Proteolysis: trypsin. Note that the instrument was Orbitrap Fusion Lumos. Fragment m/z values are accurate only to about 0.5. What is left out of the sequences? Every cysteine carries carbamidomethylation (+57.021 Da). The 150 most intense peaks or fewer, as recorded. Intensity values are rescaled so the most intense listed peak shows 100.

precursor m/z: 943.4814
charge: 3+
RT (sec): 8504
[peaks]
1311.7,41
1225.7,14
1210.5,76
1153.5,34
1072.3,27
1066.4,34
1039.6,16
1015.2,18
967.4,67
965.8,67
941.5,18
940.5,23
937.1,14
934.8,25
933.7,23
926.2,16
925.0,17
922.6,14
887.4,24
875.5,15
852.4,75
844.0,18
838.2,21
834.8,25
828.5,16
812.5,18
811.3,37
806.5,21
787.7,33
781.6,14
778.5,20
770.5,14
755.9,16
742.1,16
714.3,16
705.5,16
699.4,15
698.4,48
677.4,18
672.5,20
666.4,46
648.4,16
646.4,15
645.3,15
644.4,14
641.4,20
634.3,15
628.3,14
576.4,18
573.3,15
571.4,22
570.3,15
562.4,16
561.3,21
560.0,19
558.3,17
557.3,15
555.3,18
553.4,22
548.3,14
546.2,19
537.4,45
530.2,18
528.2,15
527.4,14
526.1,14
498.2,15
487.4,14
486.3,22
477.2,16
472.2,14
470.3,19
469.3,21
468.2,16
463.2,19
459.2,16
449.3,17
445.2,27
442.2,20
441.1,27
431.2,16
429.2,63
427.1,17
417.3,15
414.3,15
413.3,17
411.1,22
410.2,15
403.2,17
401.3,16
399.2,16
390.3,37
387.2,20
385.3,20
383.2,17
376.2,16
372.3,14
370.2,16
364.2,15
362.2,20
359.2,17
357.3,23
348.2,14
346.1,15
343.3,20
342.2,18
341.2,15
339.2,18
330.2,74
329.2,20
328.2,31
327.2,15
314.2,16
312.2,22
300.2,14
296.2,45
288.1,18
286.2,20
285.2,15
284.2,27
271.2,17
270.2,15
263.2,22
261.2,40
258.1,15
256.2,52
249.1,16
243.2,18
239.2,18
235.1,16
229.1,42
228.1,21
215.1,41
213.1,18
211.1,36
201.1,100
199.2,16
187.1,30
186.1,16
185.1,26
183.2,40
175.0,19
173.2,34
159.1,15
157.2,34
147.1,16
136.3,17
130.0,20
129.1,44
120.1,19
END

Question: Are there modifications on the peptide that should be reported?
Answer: Yes. Modification entry: oxidation on M14.

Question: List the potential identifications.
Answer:
1. GVVETSLNVGVVTM[+15.9949]SDANVEIHCLIR, near certain

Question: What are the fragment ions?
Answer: 129.1 = a2 | 157.2 = b2 | 256.2 = b3 | 270.2 = y2-H2O | 271.2 = y2-NH3 | 288.1 = y2 | 401.3 = y3 | 468.2 = b5-H2O | 486.3 = b5 | 555.3 = b6-H2O | 561.3 = y4 | 573.3 = b6 | 698.4 = y5 | 699.4 = y5 M+1 | 787.7 = y13²⁺ | 811.3 = y6 | 838.2 = y14²⁺ | 887.4 = y15²⁺ | 937.1 = y16²⁺ | 940.5 = y7 | 965.8 = y17²⁺ | 1015.2 = y18²⁺ | 1039.6 = y8 | 1066.4 = b21²⁺ | 1072.3 = y19²⁺ | 1153.5 = y9

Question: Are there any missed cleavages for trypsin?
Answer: No, none.